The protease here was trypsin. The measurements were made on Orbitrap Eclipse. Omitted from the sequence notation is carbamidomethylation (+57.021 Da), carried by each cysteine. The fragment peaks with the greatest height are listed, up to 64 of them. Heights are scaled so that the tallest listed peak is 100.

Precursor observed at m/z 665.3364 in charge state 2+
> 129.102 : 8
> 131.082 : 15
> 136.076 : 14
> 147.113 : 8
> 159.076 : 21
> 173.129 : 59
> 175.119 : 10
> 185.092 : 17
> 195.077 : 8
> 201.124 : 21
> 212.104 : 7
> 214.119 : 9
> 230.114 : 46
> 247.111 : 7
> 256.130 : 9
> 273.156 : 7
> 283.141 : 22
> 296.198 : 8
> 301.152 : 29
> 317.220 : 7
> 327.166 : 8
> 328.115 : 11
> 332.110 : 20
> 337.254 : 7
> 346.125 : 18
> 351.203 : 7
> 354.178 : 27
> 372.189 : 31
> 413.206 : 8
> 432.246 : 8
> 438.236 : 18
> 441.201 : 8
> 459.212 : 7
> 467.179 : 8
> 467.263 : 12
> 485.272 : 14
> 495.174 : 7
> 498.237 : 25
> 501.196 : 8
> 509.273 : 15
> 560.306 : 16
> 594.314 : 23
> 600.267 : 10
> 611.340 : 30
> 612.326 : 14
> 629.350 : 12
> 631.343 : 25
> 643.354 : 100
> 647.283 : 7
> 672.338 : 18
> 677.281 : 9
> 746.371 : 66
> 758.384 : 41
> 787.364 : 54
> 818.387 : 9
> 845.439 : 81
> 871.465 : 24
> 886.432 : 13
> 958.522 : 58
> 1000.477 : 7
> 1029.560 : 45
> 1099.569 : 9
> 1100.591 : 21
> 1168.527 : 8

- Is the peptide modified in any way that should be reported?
  None.

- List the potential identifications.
    ETDLLDPANSVR, 0.99

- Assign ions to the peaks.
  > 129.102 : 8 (?)
> 131.082 : 15 (?)
> 136.076 : 14 (?)
> 147.113 : 8 (?)
> 159.076 : 21 (?)
> 173.129 : 59 (?)
> 175.119 : 10 (y1)
> 185.092 : 17 (?)
> 195.077 : 8 (?)
> 201.124 : 21 (?)
> 212.104 : 7 (?)
> 214.119 : 9 (?)
> 230.114 : 46 (?)
> 247.111 : 7 (?)
> 256.130 : 9 (?)
> 273.156 : 7 (?)
> 283.141 : 22 (?)
> 296.198 : 8 (?)
> 301.152 : 29 (?)
> 317.220 : 7 (?)
> 327.166 : 8 (?)
> 328.115 : 11 (b3-18)
> 332.110 : 20 (?)
> 337.254 : 7 (?)
> 346.125 : 18 (b3)
> 351.203 : 7 (?)
> 354.178 : 27 (?)
> 372.189 : 31 (?)
> 413.206 : 8 (?)
> 432.246 : 8 (?)
> 438.236 : 18 (?)
> 441.201 : 8 (b4-18)
> 459.212 : 7 (b4)
> 467.179 : 8 (?)
> 467.263 : 12 (?)
> 485.272 : 14 (?)
> 495.174 : 7 (?)
> 498.237 : 25 (?)
> 501.196 : 8 (?)
> 509.273 : 15 (?)
> 560.306 : 16 (?)
> 594.314 : 23 (?)
> 600.267 : 10 (?)
> 611.340 : 30 (?)
> 612.326 : 14 (?)
> 629.350 : 12 (?)
> 631.343 : 25 (?)
> 643.354 : 100 (y6)
> 647.283 : 7 (?)
> 672.338 : 18 (?)
> 677.281 : 9 (?)
> 746.371 : 66 (?)
> 758.384 : 41 (y7)
> 787.364 : 54 (?)
> 818.387 : 9 (?)
> 845.439 : 81 (?)
> 871.465 : 24 (y8)
> 886.432 : 13 (?)
> 958.522 : 58 (?)
> 1000.477 : 7 (?)
> 1029.560 : 45 (?)
> 1099.569 : 9 (y10)
> 1100.591 : 21 (?)
> 1168.527 : 8 (?)
Further peaks fit a co-eluting peptide: SAAAALVDAGADAVK (2+), giving y1 147.113, b2 159.076, b3 230.114, b4 301.152, y3 317.220, b5 372.189, y4 432.246, b6 485.272, y6 560.306, y7 631.343, y8 746.371, y9 845.439, y10 958.522, y11 1029.560, y12 1100.591